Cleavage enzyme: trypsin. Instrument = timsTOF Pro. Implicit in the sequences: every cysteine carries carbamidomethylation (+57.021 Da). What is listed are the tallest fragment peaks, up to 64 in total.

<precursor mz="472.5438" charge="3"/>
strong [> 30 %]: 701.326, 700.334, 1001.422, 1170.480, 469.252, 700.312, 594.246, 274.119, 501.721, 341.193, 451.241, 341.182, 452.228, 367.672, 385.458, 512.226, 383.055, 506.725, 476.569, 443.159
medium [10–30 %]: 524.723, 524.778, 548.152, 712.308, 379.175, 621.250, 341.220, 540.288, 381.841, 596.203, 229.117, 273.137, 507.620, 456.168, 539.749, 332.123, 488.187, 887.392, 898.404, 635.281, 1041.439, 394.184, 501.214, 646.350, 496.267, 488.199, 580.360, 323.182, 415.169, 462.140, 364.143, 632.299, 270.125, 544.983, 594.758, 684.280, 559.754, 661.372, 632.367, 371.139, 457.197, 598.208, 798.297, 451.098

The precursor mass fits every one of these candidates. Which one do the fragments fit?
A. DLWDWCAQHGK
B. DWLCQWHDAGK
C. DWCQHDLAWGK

DLWDWCAQHGK, listed as A.

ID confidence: 99%
Peak annotations:
ion	m/z
y8	1001.42
y9-NH3	1170.48
y4	469.25
y6	700.31
y9^2	594.25
y3	341.19
y4-H2O	451.24
y4-NH3	452.23
y5	540.29
b2	229.12
AQHG internal	394.18
y8^2	501.21
y3-H2O	323.18
DWC internal	462.14